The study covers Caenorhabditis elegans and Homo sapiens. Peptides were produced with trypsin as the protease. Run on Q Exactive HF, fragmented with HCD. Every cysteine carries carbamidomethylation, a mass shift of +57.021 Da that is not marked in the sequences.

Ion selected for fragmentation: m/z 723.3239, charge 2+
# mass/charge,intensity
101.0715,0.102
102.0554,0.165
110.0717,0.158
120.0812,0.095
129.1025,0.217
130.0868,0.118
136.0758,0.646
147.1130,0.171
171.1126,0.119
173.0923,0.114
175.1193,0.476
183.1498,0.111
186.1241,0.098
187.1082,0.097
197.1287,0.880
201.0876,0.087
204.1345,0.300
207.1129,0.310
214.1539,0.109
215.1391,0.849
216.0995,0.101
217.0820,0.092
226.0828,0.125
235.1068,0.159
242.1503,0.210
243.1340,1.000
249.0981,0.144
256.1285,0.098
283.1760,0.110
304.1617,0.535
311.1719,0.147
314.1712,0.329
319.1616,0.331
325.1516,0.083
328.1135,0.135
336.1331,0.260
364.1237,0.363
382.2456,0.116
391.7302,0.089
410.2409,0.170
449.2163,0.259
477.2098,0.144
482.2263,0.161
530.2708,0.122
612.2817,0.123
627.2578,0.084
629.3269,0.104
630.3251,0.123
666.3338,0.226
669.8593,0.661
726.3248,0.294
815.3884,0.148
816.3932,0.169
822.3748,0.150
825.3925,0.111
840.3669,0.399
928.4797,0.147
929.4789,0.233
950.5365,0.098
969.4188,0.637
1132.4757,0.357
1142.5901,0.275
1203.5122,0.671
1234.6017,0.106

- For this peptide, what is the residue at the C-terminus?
  Arginine, symbol R.

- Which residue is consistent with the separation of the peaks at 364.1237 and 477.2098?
  Observed 113.0861, residue mass 113.0841, matched to leucine or isoleucine (L/I).

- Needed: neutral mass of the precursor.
  Result 1444.633 Da; calc: (m/z − 1.00728) × 2.

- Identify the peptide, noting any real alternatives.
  {"(pyro)-QHDIFYESPNGR": "90%"}

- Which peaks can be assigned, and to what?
  - Y immonium, 136.0758
- y1, 175.1193
- b3, 364.1237
- a3, 336.1331
- a4, 449.2163
- E immonium, 102.0554
- H immonium, 110.0717
- y7, 822.3748
- b4, 477.2098
- b2, 249.0981
- y5, 530.2708
- Q immonium, 101.0715
- F immonium, 120.0812

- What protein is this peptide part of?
  CYTH domain-containing protein (CELE_F35D11.4, Q20034, Caenorhabditis elegans), residues 34 to 45.

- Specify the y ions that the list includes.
  y1, y5 and y7.

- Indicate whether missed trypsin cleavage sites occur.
  Zero missed sites.